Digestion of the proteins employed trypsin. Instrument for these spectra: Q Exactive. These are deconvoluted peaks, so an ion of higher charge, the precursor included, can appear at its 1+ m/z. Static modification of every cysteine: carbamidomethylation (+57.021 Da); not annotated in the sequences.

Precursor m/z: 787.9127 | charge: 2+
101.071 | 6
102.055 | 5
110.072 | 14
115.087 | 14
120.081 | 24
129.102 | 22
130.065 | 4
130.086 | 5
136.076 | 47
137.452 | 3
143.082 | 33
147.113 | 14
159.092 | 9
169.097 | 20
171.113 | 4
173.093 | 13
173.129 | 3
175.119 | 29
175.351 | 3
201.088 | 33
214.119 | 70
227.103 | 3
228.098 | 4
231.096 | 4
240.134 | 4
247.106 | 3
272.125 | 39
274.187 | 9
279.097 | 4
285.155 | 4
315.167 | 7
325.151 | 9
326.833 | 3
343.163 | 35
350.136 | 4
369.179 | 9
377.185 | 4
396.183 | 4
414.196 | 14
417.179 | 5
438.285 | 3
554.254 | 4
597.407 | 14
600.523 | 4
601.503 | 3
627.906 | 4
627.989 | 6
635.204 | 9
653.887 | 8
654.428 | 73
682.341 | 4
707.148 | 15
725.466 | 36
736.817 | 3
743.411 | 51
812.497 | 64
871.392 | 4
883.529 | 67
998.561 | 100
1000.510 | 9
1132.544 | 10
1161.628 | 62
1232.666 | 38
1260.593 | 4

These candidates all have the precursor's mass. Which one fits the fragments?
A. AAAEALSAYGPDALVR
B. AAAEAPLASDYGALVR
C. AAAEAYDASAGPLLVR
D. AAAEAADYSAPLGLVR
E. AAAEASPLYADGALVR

C, AAAEAYDASAGPLLVR. The b and y ions that match come to 8 for A, 8 for B, 14 for C, 11 for D and 8 for E.

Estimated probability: 0.99
Fragment assignments: y1 (175.119), y2 (274.187), y5 (597.407), y6 (654.428), y7 (725.466), y8 (812.497), y9 (883.529), y10 (998.561), y11 (1161.628), y12 (1232.666), b2 (143.082), b3 (214.119), b4 (343.163), b5 (414.196), b4-H2O (325.151), b5-H2O (396.183), a2 (115.087), a4 (315.167), AE-CO internal (173.093), AE internal (201.088), AAE internal (272.125), YD internal (279.097), AYD internal (350.136), imm(E) (102.055), imm(Y) (136.076)